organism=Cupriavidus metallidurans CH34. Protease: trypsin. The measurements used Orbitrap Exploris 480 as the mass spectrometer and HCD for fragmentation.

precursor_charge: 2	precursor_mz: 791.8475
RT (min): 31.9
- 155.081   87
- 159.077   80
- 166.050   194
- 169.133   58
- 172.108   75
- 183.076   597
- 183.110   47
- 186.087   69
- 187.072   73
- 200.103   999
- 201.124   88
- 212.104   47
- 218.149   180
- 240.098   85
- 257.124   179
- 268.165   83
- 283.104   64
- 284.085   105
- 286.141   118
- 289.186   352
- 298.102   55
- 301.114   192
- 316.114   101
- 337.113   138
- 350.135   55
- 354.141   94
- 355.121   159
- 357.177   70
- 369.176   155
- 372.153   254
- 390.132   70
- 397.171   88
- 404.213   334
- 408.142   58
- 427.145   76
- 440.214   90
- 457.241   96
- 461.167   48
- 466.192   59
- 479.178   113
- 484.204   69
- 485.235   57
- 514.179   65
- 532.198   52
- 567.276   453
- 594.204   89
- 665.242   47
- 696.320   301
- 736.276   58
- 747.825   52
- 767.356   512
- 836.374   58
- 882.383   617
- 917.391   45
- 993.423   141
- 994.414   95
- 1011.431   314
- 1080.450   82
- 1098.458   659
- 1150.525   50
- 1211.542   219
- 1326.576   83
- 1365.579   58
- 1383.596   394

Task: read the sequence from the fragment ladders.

Precursor (2+) at m/z 791.8475: neutral mass 1581.680 Da.

From a start of water plus a proton (19.018), the y ions read from the C-terminal end:
y2 218.149: +199.131 = a gap that fits A + K (order open)
y3 289.186: +71.037 = A
y4 404.213: +115.027 = D
y5 567.276: +163.063 = Y
y6 696.320: +129.044 = E
y7 767.356: +71.036 = A
y8 882.383: +115.027 = possibly D
y9 1011.431: +129.048 = E
y10 1098.458: +87.027 = S
y11 1211.542: +113.084 = L/I
y12 1326.576: +115.034 = D
y13 1383.596: +57.020 = G
Subtracting the last y ion from MH+: 199.09 = a gap that fits A + Q (order open)

In the b series, reading runs from the N-terminus and begins at a proton (1.007):
b2 200.103: +199.096 = a gap that fits A + Q (order open)
b3 257.124: +57.021 = G
b4 372.153: +115.029 = D
b5 485.235: +113.082 = L/I

The steps fix [199.096]GDLSE[115.027]AEYDA[199.131], where a mass stands for residues that they leave open. L stands for leucine or isoleucine, which have the same mass.

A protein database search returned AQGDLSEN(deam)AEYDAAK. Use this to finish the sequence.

199.096: AQ, 199.096 by calculation
115.027: N(deam), 115.027 by calculation
199.131: AK, 199.132 by calculation
Peptide mass: 1581.679 Da (calculated).

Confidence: firm, 99%
Ions assigned: int N(deam)A-CO (159.077) | a2+ (172.108) | b2-NH3+ (183.076) | int QG (186.087) | int N(deam)A (187.072) | b2+ (200.103) | y2-NH3+ (201.124) | y2+ (218.149) | b3-NH3+ (240.098) | b3+ (257.124) | int GDL (286.141) | y3+ (289.186) | int EN(deam)A-H2O (298.102) | int QGD (301.114) | int EN(deam)A (316.114) | int YDA (350.135) | b4-H2O+ (354.141) | b4-NH3+ (355.121) | b4+ (372.153) | int EYD-H2O (390.132) | y4+ (404.213) | int EYD (408.142) | a5+ (457.241) | int N(deam)AEY (479.178) | b5+ (485.235) | y5+ (567.276) | y6+ (696.320) | y7+ (767.356) | y8+ (882.383) | y9-H2O+ (993.423) | y9+ (1011.431) | y10-H2O+ (1080.450) | y10+ (1098.458) | y11+ (1211.542) | y12+ (1326.576) | y13-H2O+ (1365.579) | y13+ (1383.596)